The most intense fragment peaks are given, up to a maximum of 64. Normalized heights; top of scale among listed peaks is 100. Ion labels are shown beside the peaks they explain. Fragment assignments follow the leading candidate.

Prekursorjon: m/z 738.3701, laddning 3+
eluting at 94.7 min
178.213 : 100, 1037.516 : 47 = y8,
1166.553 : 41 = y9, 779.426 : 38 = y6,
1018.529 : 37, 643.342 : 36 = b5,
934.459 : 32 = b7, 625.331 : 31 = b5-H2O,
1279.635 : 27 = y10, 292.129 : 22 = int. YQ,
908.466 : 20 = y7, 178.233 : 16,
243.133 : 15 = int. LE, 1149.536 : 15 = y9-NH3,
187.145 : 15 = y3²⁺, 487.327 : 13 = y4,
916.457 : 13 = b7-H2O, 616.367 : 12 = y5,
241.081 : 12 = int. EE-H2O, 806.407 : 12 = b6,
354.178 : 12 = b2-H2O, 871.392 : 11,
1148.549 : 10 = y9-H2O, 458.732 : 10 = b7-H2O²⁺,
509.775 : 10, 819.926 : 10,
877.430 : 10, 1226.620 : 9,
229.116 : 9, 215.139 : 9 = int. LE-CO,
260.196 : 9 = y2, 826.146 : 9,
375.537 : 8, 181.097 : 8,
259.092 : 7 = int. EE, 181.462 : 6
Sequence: EK[GG]SAIYQLEEEYENLLK (99%)
PTMs: a diglycine remnant of ubiquitin on K2; Monoisotopic mass: 2212.0899 Da; Explained intensity: 65%; Bond coverage: 11 of 16; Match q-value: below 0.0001; From protein: Desmoplakin (DSP, P15924); Position in protein: 244-260; Taxon: Homo sapiens

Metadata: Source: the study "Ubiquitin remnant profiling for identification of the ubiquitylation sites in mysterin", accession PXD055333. Species of origin: Homo sapiens. The sample: strain: HEK293T; material: cells; genotype: mysterin RING finger mutant (H4014N) overexpression; extract: K-ε-GG ubiquitin remnant peptide enrichment. Cleaved with trypsin. Data were collected with HCD fragmentation on Orbitrap Fusion Lumos.